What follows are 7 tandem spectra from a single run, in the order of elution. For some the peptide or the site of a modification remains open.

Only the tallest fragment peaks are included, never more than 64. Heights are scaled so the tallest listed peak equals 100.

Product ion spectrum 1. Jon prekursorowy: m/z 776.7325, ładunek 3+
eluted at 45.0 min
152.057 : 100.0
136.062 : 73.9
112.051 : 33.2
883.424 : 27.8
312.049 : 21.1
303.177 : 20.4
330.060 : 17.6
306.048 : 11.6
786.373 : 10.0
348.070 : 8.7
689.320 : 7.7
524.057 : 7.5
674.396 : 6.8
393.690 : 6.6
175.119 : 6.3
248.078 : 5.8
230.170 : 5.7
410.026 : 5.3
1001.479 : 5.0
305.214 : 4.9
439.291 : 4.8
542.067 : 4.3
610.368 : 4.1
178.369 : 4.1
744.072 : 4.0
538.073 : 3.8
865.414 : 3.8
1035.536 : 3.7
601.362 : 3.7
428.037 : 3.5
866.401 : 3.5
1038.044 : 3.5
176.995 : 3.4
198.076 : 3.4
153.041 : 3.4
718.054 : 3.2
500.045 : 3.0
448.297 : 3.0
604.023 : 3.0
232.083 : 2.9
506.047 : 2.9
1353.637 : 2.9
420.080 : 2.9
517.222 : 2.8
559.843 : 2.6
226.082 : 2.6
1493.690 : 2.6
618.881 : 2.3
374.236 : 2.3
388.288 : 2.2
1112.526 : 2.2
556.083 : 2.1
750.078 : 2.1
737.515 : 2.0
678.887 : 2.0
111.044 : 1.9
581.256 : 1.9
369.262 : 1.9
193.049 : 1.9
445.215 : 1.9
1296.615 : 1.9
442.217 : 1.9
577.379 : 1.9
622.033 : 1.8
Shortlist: {"(tmtpro)-K(tmtpro)AS(ph)GPSTQPPPSSDGAR": "secure"}
Calculated monoisotopic mass: 2327.1768 Da
Bond coverage: 9 of 16
Protein: Inactive phospholipid phosphatase 7 (Plpp7, Q91WB2)
Peaks accounted for:
152.057 : 100.0 (n/a)
136.062 : 73.9 (n/a)
112.051 : 33.2 (n/a)
883.424 : 27.8 (y9)
312.049 : 21.1 (n/a)
303.177 : 20.4 (y3)
330.060 : 17.6 (n/a)
306.048 : 11.6 (n/a)
786.373 : 10.0 (y8)
348.070 : 8.7 (n/a)
689.320 : 7.7 (y7)
524.057 : 7.5 (n/a)
674.396 : 6.8 (b8-H3PO4^2+)
393.690 : 6.6 (y8^2+)
175.119 : 6.3 (y1)
248.078 : 5.8 (n/a)
230.170 : 5.7 (n/a)
410.026 : 5.3 (n/a)
1001.479 : 5.0 (n/a)
305.214 : 4.9 (whole tag)
439.291 : 4.8 (b3-H3PO4^2+)
542.067 : 4.3 (n/a)
610.368 : 4.1 (b7-H3PO4^2+)
178.369 : 4.1 (n/a)
744.072 : 4.0 (p-H3PO4^3+)
538.073 : 3.8 (n/a)
865.414 : 3.8 (y9-H2O)
1035.536 : 3.7 (n/a)
601.362 : 3.7 (n/a)
428.037 : 3.5 (n/a)
866.401 : 3.5 (y9-NH3)
1038.044 : 3.5 (n/a)
176.995 : 3.4 (n/a)
198.076 : 3.4 (n/a)
153.041 : 3.4 (n/a)
718.054 : 3.2 (n/a)
500.045 : 3.0 (n/a)
448.297 : 3.0 (n/a)
604.023 : 3.0 (n/a)
232.083 : 2.9 (n/a)
506.047 : 2.9 (n/a)
1353.637 : 2.9 (y14)
420.080 : 2.9 (n/a)
517.222 : 2.8 (n/a)
559.843 : 2.6 (b6-H3PO4^2+)
226.082 : 2.6 (n/a)
1493.690 : 2.6 (y16-H3PO4)
618.881 : 2.3 (n/a)
374.236 : 2.3 (n/a)
388.288 : 2.2 (n/a)
1112.526 : 2.2 (y11)
556.083 : 2.1 (n/a)
750.078 : 2.1 (n/a)
737.515 : 2.0 (b1)
678.887 : 2.0 (n/a)
111.044 : 1.9 (n/a)
581.256 : 1.9 (PPPSSD internal)
369.262 : 1.9 (b1^2+)
193.049 : 1.9 (n/a)
445.215 : 1.9 (n/a)
1296.615 : 1.9 (y13)
442.217 : 1.9 (y9^2+)
577.379 : 1.9 (n/a)
622.033 : 1.8 (n/a)

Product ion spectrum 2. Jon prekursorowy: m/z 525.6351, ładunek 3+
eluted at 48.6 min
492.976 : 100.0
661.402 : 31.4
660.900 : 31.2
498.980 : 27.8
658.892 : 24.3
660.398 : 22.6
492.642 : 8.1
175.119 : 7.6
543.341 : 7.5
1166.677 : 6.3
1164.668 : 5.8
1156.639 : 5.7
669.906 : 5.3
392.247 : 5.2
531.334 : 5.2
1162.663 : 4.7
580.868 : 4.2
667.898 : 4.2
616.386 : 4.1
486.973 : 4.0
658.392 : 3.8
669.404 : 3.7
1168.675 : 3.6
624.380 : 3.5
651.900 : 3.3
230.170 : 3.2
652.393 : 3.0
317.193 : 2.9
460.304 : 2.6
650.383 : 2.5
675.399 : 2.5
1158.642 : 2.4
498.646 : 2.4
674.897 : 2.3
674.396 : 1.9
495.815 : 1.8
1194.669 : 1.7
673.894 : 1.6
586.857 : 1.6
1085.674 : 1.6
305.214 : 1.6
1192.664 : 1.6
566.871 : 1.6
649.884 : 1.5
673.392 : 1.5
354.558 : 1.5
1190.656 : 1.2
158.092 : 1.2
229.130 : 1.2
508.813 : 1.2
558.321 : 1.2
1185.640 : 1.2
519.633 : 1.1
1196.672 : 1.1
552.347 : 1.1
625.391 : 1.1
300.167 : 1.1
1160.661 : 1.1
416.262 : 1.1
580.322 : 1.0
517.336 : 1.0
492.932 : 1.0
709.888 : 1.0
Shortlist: {"(tmtpro)-SPS(ph)K(tmtpro)AVAAR": "probable", "(tmtpro)-S(ph)PSK(tmtpro)AVAAR": "outside chance"}
Calculated monoisotopic mass: 1573.8838 Da
Bond coverage: 5 of 8
Protein: Protein transport protein Sec61 subunit beta (Sec61b, Q9CQS8)
Peaks accounted for, taking the likeliest candidate:
492.976 : 100.0 (p-H3PO4^3+)
661.402 : 31.4 (n/a)
660.900 : 31.2 (n/a)
498.980 : 27.8 (n/a)
658.892 : 24.3 (n/a)
660.398 : 22.6 (n/a)
492.642 : 8.1 (n/a)
175.119 : 7.6 (y1)
543.341 : 7.5 (y8-H3PO4^2+)
1166.677 : 6.3 (n/a)
1164.668 : 5.8 (n/a)
1156.639 : 5.7 (n/a)
669.906 : 5.3 (n/a)
392.247 : 5.2 (b1)
531.334 : 5.2 (b5-H3PO4^2+)
1162.663 : 4.7 (n/a)
580.868 : 4.2 (b6-H3PO4^2+)
667.898 : 4.2 (n/a)
616.386 : 4.1 (b7-H3PO4^2+)
486.973 : 4.0 (n/a)
658.392 : 3.8 (n/a)
669.404 : 3.7 (n/a)
1168.675 : 3.6 (n/a)
624.380 : 3.5 (n/a)
651.900 : 3.3 (b8-H3PO4^2+)
230.170 : 3.2 (n/a)
652.393 : 3.0 (n/a)
317.193 : 2.9 (y3)
460.304 : 2.6 (y6^2+)
650.383 : 2.5 (n/a)
675.399 : 2.5 (n/a)
1158.642 : 2.4 (n/a)
498.646 : 2.4 (n/a)
674.897 : 2.3 (n/a)
674.396 : 1.9 (n/a)
495.815 : 1.8 (b4-H3PO4^2+)
1194.669 : 1.7 (n/a)
673.894 : 1.6 (n/a)
586.857 : 1.6 (n/a)
1085.674 : 1.6 (y8-H3PO4)
305.214 : 1.6 (whole tag)
1192.664 : 1.6 (n/a)
566.871 : 1.6 (n/a)
649.884 : 1.5 (n/a)
673.392 : 1.5 (n/a)
354.558 : 1.5 (n/a)
1190.656 : 1.2 (n/a)
158.092 : 1.2 (y1-NH3)
229.130 : 1.2 (y2-NH3)
508.813 : 1.2 (n/a)
558.321 : 1.2 (b3-H3PO4)
1185.640 : 1.2 (n/a)
519.633 : 1.1 (p-H2O^3+)
1196.672 : 1.1 (n/a)
552.347 : 1.1 (n/a)
625.391 : 1.1 (n/a)
300.167 : 1.1 (y3-NH3)
1160.661 : 1.1 (n/a)
416.262 : 1.1 (y4)
580.322 : 1.0 (b5^2+)
517.336 : 1.0 (n/a)
492.932 : 1.0 (n/a)
709.888 : 1.0 (n/a)

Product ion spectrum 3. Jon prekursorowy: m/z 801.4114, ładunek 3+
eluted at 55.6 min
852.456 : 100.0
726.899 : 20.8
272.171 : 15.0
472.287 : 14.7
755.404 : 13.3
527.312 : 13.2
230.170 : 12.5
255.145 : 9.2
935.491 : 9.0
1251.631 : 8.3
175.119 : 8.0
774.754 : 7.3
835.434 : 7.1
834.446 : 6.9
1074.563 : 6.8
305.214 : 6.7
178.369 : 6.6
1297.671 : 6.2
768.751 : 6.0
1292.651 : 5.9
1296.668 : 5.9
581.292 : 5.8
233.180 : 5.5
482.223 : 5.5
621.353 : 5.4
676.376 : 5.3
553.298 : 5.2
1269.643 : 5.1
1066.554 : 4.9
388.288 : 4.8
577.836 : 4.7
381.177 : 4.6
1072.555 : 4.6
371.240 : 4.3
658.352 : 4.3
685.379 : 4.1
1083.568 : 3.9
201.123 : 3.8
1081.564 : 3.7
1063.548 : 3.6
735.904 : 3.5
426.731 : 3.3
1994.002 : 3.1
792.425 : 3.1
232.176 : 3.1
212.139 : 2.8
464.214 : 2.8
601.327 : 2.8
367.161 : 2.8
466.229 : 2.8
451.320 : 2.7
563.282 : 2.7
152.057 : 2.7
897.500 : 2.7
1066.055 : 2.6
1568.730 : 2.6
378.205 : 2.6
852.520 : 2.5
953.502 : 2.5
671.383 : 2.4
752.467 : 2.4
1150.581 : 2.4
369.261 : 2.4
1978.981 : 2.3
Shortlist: {"(tmtpro)-K(tmtpro)SNDTSQT(ph)PPGETVPR": "uncertain", "(tmtpro)-K(tmtpro)SNDTS(ph)QTPPGETVPR": "outside chance"}
Protein: Calpastatin (Cast, P51125)
Peaks accounted for, taking the likeliest candidate:
852.456 : 100.0 (y8)
726.899 : 20.8 (b8-H3PO4^2+)
272.171 : 15.0 (y2)
472.287 : 14.7 (y4)
755.404 : 13.3 (y7)
527.312 : 13.2 (b4^2+)
230.170 : 12.5 (n/a)
255.145 : 9.2 (y2-NH3)
935.491 : 9.0 (y9-H3PO4)
1251.631 : 8.3 (y12-H3PO4)
175.119 : 8.0 (y1)
774.754 : 7.3 (n/a)
835.434 : 7.1 (y8-NH3)
834.446 : 6.9 (y8-H2O)
1074.563 : 6.8 (n/a)
305.214 : 6.7 (whole tag)
178.369 : 6.6 (n/a)
1297.671 : 6.2 (n/a)
768.751 : 6.0 (p-H3PO4^3+)
1292.651 : 5.9 (n/a)
1296.668 : 5.9 (n/a)
581.292 : 5.8 (PPGETV internal)
233.180 : 5.5 (n/a)
482.223 : 5.5 (PPGET internal)
621.353 : 5.4 (b6^2+)
676.376 : 5.3 (b7-H2O^2+)
553.298 : 5.2 (n/a)
1269.643 : 5.1 (n/a)
1066.554 : 4.9 (n/a)
388.288 : 4.8 (n/a)
577.836 : 4.7 (b5^2+)
381.177 : 4.6 (PPGE internal)
1072.555 : 4.6 (n/a)
371.240 : 4.3 (y3)
658.352 : 4.3 (y6)
685.379 : 4.1 (b7^2+)
1083.568 : 3.9 (n/a)
201.123 : 3.8 (TV internal)
1081.564 : 3.7 (n/a)
1063.548 : 3.6 (y10-H3PO4)
735.904 : 3.5 (n/a)
426.731 : 3.3 (y8^2+)
1994.002 : 3.1 (n/a)
792.425 : 3.1 (n/a)
232.176 : 3.1 (n/a)
212.139 : 2.8 (n/a)
464.214 : 2.8 (n/a)
601.327 : 2.8 (y5)
367.161 : 2.8 (n/a)
466.229 : 2.8 (n/a)
451.320 : 2.7 (n/a)
563.282 : 2.7 (n/a)
152.057 : 2.7 (n/a)
897.500 : 2.7 (n/a)
1066.055 : 2.6 (n/a)
1568.730 : 2.6 (n/a)
378.205 : 2.6 (y7^2+)
852.520 : 2.5 (n/a)
953.502 : 2.5 (n/a)
671.383 : 2.4 (n/a)
752.467 : 2.4 (n/a)
1150.581 : 2.4 (y11-H3PO4)
369.261 : 2.4 (b1^2+)
1978.981 : 2.3 (n/a)

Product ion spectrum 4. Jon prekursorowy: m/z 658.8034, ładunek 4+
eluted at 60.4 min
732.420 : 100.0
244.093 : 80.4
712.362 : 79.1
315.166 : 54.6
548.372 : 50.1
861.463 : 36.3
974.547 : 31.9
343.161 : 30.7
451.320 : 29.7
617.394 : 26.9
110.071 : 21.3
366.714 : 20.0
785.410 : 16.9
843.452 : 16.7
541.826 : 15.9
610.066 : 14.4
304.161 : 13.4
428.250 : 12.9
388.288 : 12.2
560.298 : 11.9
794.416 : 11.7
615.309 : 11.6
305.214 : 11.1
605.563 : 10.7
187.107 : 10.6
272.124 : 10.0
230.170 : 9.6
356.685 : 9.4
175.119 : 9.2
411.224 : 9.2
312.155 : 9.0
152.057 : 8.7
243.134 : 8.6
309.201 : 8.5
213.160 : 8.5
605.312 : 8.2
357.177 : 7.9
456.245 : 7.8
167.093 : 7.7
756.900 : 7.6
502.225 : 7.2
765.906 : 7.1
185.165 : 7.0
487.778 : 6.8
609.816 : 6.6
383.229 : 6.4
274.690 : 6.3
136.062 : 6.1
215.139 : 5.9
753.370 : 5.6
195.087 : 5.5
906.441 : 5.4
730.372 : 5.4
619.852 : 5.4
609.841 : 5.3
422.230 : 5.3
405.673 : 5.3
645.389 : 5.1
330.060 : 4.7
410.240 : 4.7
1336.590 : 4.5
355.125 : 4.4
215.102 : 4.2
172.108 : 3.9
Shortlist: {"(tmtpro)-SGSNK(tmtpro)SS(ph)YEGHPLS(ph)EER": "uncertain", "(tmtpro)-SGSNK(tmtpro)S(ph)SYEGHPLS(ph)EER": "outside chance"}
Protein: Secretogranin-1 (Chgb, P16014)
Peaks accounted for, taking the likeliest candidate:
732.420 : 100.0 (n/a)
244.093 : 80.4 (n/a)
712.362 : 79.1 (y6-H3PO4)
315.166 : 54.6 (n/a)
548.372 : 50.1 (n/a)
861.463 : 36.3 (n/a)
974.547 : 31.9 (n/a)
343.161 : 30.7 (n/a)
451.320 : 29.7 (n/a)
617.394 : 26.9 (n/a)
110.071 : 21.3 (H immonium)
366.714 : 20.0 (n/a)
785.410 : 16.9 (n/a)
843.452 : 16.7 (n/a)
541.826 : 15.9 (b5^2+)
610.066 : 14.4 (n/a)
304.161 : 13.4 (y2)
428.250 : 12.9 (n/a)
388.288 : 12.2 (n/a)
560.298 : 11.9 (n/a)
794.416 : 11.7 (b10-H3PO4^2+)
615.309 : 11.6 (y5-H3PO4)
305.214 : 11.1 (whole tag)
605.563 : 10.7 (n/a)
187.107 : 10.6 (n/a)
272.124 : 10.0 (n/a)
230.170 : 9.6 (n/a)
356.685 : 9.4 (y6-H3PO4^2+)
175.119 : 9.2 (y1)
411.224 : 9.2 (n/a)
312.155 : 9.0 (n/a)
152.057 : 8.7 (n/a)
243.134 : 8.6 (n/a)
309.201 : 8.5 (n/a)
213.160 : 8.5 (n/a)
605.312 : 8.2 (n/a)
357.177 : 7.9 (n/a)
456.245 : 7.8 (n/a)
167.093 : 7.7 (n/a)
756.900 : 7.6 (n/a)
502.225 : 7.2 (y4-H3PO4)
765.906 : 7.1 (b9-H3PO4^2+)
185.165 : 7.0 (n/a)
487.778 : 6.8 (n/a)
609.816 : 6.6 (n/a)
383.229 : 6.4 (n/a)
274.690 : 6.3 (n/a)
136.062 : 6.1 (n/a)
215.139 : 5.9 (n/a)
753.370 : 5.6 (n/a)
195.087 : 5.5 (n/a)
906.441 : 5.4 (y8-H3PO4)
730.372 : 5.4 (n/a)
619.852 : 5.4 (b7-H3PO4^2+)
609.841 : 5.3 (n/a)
422.230 : 5.3 (n/a)
405.673 : 5.3 (y6^2+)
645.389 : 5.1 (n/a)
330.060 : 4.7 (n/a)
410.240 : 4.7 (n/a)
1336.590 : 4.5 (n/a)
355.125 : 4.4 (n/a)
215.102 : 4.2 (n/a)
172.108 : 3.9 (n/a)

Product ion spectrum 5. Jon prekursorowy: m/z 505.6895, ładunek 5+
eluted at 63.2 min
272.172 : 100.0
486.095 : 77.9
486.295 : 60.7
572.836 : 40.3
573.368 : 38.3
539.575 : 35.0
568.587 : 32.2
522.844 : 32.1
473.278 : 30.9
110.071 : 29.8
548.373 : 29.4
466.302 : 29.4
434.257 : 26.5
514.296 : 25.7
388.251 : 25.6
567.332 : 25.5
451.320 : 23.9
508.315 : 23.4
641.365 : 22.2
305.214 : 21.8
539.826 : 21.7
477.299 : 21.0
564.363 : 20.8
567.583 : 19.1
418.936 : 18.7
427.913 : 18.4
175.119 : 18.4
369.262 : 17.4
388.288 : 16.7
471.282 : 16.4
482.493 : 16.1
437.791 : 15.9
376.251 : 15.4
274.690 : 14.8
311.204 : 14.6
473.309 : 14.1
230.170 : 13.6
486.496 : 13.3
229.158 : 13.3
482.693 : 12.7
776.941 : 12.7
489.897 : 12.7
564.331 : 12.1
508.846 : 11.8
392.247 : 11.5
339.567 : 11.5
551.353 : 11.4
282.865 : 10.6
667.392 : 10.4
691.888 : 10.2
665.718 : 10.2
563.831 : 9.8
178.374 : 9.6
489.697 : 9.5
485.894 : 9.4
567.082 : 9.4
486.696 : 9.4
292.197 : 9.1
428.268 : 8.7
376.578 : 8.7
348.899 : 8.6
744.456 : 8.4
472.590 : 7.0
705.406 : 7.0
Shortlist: {"(tmtpro)-K(tmtpro)HGLTHEELK(tmtpro)S(ph)PR": "secure"}
Calculated monoisotopic mass: 2523.4144 Da
Bond coverage: 10 of 12
Protein: Thyroid hormone receptor-associated protein 3 (Thrap3, Q569Z6)
Peaks accounted for:
272.172 : 100.0 (y2)
486.095 : 77.9 (p-H3PO4^5+)
486.295 : 60.7 (p-H3PO4^5+ iso1)
572.836 : 40.3 (y7-H3PO4^2+)
573.368 : 38.3 (b5^2+)
539.575 : 35.0 (n/a)
568.587 : 32.2 (n/a)
522.844 : 32.1 (b4^2+)
473.278 : 30.9 (n/a)
110.071 : 29.8 (H immonium)
548.373 : 29.4 (n/a)
466.302 : 29.4 (b3^2+)
434.257 : 26.5 (n/a)
514.296 : 25.7 (b8^3+)
388.251 : 25.6 (n/a)
567.332 : 25.5 (n/a)
451.320 : 23.9 (n/a)
508.315 : 23.4 (y6-H3PO4^2+)
641.365 : 22.2 (y8-H3PO4^2+)
305.214 : 21.8 (whole tag)
539.826 : 21.7 (n/a)
477.299 : 21.0 (n/a)
564.363 : 20.8 (b5-H2O^2+)
567.583 : 19.1 (n/a)
418.936 : 18.7 (n/a)
427.913 : 18.4 (n/a)
175.119 : 18.4 (y1)
369.262 : 17.4 (b1^2+)
388.288 : 16.7 (n/a)
471.282 : 16.4 (b7^3+)
482.493 : 16.1 (n/a)
437.791 : 15.9 (b2^2+)
376.251 : 15.4 (n/a)
274.690 : 14.8 (n/a)
311.204 : 14.6 (b3^3+)
473.309 : 14.1 (n/a)
230.170 : 13.6 (n/a)
486.496 : 13.3 (p-H3PO4^5+ iso2)
229.158 : 13.3 (n/a)
482.693 : 12.7 (n/a)
776.941 : 12.7 (y11-H3PO4^2+)
489.897 : 12.7 (n/a)
564.331 : 12.1 (n/a)
508.846 : 11.8 (n/a)
392.247 : 11.5 (n/a)
339.567 : 11.5 (n/a)
551.353 : 11.4 (n/a)
282.865 : 10.6 (n/a)
667.392 : 10.4 (n/a)
691.888 : 10.2 (y9-H3PO4^2+)
665.718 : 10.2 (n/a)
563.831 : 9.8 (n/a)
178.374 : 9.6 (n/a)
489.697 : 9.5 (n/a)
485.894 : 9.4 (n/a)
567.082 : 9.4 (n/a)
486.696 : 9.4 (p-H3PO4^5+ iso3)
292.197 : 9.1 (b2^3+)
428.268 : 8.7 (b6^3+)
376.578 : 8.7 (n/a)
348.899 : 8.6 (b4^3+)
744.456 : 8.4 (n/a)
472.590 : 7.0 (n/a)
705.406 : 7.0 (n/a)

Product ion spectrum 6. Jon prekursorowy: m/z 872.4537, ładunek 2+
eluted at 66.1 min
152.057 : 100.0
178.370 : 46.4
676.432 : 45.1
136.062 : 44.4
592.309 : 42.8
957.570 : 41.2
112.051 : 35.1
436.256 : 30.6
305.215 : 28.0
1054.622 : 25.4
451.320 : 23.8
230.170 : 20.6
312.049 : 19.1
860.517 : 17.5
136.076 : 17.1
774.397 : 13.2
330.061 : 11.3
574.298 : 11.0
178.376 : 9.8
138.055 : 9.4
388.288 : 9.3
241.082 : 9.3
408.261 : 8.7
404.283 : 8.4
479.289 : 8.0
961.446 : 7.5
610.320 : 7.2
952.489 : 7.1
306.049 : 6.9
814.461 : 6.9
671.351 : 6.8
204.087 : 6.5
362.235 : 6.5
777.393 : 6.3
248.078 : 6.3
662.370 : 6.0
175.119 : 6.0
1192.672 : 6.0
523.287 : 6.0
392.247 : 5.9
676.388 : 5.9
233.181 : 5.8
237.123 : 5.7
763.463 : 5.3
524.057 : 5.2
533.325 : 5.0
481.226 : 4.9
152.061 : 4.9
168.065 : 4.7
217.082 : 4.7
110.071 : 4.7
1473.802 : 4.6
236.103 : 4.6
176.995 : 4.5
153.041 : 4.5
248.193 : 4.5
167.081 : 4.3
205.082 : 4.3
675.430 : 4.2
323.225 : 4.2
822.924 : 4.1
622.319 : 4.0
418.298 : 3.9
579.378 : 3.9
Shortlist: {"(tmtpro)-MSS(ph)PPPSPQK(tmtpro)": "secure"}
Calculated monoisotopic mass: 1742.8924 Da
Bond coverage: 9 of 9
Protein: Fibronectin type-III domain-containing protein 3A (Fndc3a, Q8BX90)
Peaks accounted for:
152.057 : 100.0 (n/a)
178.370 : 46.4 (n/a)
676.432 : 45.1 (y3)
136.062 : 44.4 (n/a)
592.309 : 42.8 (b3-H3PO4)
957.570 : 41.2 (y6)
112.051 : 35.1 (n/a)
436.256 : 30.6 (b1)
305.215 : 28.0 (whole tag)
1054.622 : 25.4 (y7)
451.320 : 23.8 (y1)
230.170 : 20.6 (n/a)
312.049 : 19.1 (n/a)
860.517 : 17.5 (y5)
136.076 : 17.1 (n/a)
774.397 : 13.2 (n/a)
330.061 : 11.3 (n/a)
574.298 : 11.0 (n/a)
178.376 : 9.8 (n/a)
138.055 : 9.4 (n/a)
388.288 : 9.3 (n/a)
241.082 : 9.3 (n/a)
408.261 : 8.7 (a1)
404.283 : 8.4 (n/a)
479.289 : 8.0 (y6^2+)
961.446 : 7.5 (n/a)
610.320 : 7.2 (n/a)
952.489 : 7.1 (n/a)
306.049 : 6.9 (n/a)
814.461 : 6.9 (n/a)
671.351 : 6.8 (n/a)
204.087 : 6.5 (n/a)
362.235 : 6.5 (n/a)
777.393 : 6.3 (n/a)
248.078 : 6.3 (n/a)
662.370 : 6.0 (n/a)
175.119 : 6.0 (n/a)
1192.672 : 6.0 (n/a)
523.287 : 6.0 (b2)
392.247 : 5.9 (n/a)
676.388 : 5.9 (n/a)
233.181 : 5.8 (n/a)
237.123 : 5.7 (n/a)
763.463 : 5.3 (y4)
524.057 : 5.2 (n/a)
533.325 : 5.0 (n/a)
481.226 : 4.9 (n/a)
152.061 : 4.9 (n/a)
168.065 : 4.7 (n/a)
217.082 : 4.7 (n/a)
110.071 : 4.7 (n/a)
1473.802 : 4.6 (n/a)
236.103 : 4.6 (n/a)
176.995 : 4.5 (n/a)
153.041 : 4.5 (n/a)
248.193 : 4.5 (n/a)
167.081 : 4.3 (n/a)
205.082 : 4.3 (n/a)
675.430 : 4.2 (n/a)
323.225 : 4.2 (n/a)
822.924 : 4.1 (n/a)
622.319 : 4.0 (n/a)
418.298 : 3.9 (n/a)
579.378 : 3.9 (y2)

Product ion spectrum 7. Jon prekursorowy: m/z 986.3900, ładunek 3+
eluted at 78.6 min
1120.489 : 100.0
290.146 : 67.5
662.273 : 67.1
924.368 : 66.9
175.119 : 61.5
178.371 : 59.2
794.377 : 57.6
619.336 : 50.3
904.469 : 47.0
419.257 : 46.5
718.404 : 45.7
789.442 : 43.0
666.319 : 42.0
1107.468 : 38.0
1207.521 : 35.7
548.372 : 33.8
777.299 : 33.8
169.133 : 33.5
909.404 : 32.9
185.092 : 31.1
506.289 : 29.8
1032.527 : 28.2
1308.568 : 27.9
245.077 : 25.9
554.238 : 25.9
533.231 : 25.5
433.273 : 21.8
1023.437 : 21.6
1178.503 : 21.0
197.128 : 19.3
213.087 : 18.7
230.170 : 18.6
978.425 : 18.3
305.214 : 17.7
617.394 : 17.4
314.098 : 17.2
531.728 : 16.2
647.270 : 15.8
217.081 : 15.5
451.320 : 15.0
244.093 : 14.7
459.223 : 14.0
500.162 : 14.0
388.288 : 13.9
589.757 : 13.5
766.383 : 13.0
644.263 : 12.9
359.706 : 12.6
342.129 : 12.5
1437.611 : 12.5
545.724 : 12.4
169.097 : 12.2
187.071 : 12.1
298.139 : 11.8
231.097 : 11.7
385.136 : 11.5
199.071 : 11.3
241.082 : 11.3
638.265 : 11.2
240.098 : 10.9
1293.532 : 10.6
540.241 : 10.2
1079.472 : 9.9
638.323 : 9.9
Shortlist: {"(tmtpro)-NSC(cam)QDS(ph)EADEETSPVFDEQDDR": "secure"}
Calculated monoisotopic mass: 2956.1514 Da
Bond coverage: 16 of 21
Protein: Poly(ADP-ribose) glycohydrolase (Parg, O88622)
Peaks accounted for:
1120.489 : 100.0 (y9)
290.146 : 67.5 (y2)
662.273 : 67.1 (y5)
924.368 : 66.9 (y7)
175.119 : 61.5 (y1)
178.371 : 59.2 (n/a)
794.377 : 57.6 (b4)
619.336 : 50.3 (n/a)
904.469 : 47.0 (n/a)
419.257 : 46.5 (b1)
718.404 : 45.7 (n/a)
789.442 : 43.0 (n/a)
666.319 : 42.0 (b3)
1107.468 : 38.0 (b7-H3PO4)
1207.521 : 35.7 (y10)
548.372 : 33.8 (n/a)
777.299 : 33.8 (y6)
169.133 : 33.5 (PV-CO internal)
909.404 : 32.9 (b5)
185.092 : 31.1 (SP internal)
506.289 : 29.8 (b2)
1032.527 : 28.2 (n/a)
1308.568 : 27.9 (y11)
245.077 : 25.9 (DE internal)
554.238 : 25.9 (n/a)
533.231 : 25.5 (y4)
433.273 : 21.8 (n/a)
1023.437 : 21.6 (y8)
1178.503 : 21.0 (b8-H3PO4)
197.128 : 19.3 (PV internal)
213.087 : 18.7 (ET-H2O internal)
230.170 : 18.6 (n/a)
978.425 : 18.3 (b6-H3PO4)
305.214 : 17.7 (whole tag)
617.394 : 17.4 (n/a)
314.098 : 17.2 (n/a)
531.728 : 16.2 (n/a)
647.270 : 15.8 (n/a)
217.081 : 15.5 (DE-CO internal)
451.320 : 15.0 (n/a)
244.093 : 14.7 (QD internal)
459.223 : 14.0 (PVFD internal)
500.162 : 14.0 (n/a)
388.288 : 13.9 (n/a)
589.757 : 13.5 (n/a)
766.383 : 13.0 (a4)
644.263 : 12.9 (y5-H2O)
359.706 : 12.6 (n/a)
342.129 : 12.5 (n/a)
1437.611 : 12.5 (y12)
545.724 : 12.4 (n/a)
169.097 : 12.2 (n/a)
187.071 : 12.1 (AD internal)
298.139 : 11.8 (n/a)
231.097 : 11.7 (ET internal)
385.136 : 11.5 (n/a)
199.071 : 11.3 (n/a)
241.082 : 11.3 (n/a)
638.265 : 11.2 (n/a)
240.098 : 10.9 (n/a)
1293.532 : 10.6 (b9-H3PO4)
540.241 : 10.2 (n/a)
1079.472 : 9.9 (n/a)
638.323 : 9.9 (a3)

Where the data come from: In terms of species, the sample is from Mus musculus. Recorded for this sample: material: pancreas tissue; extract: phosphopeptide enrichment (Fe-NTA). The protein sample was treated with trypsin for digestion. The mass spectrometer used was Orbitrap Fusion Lumos, with HCD as the fragmentation method.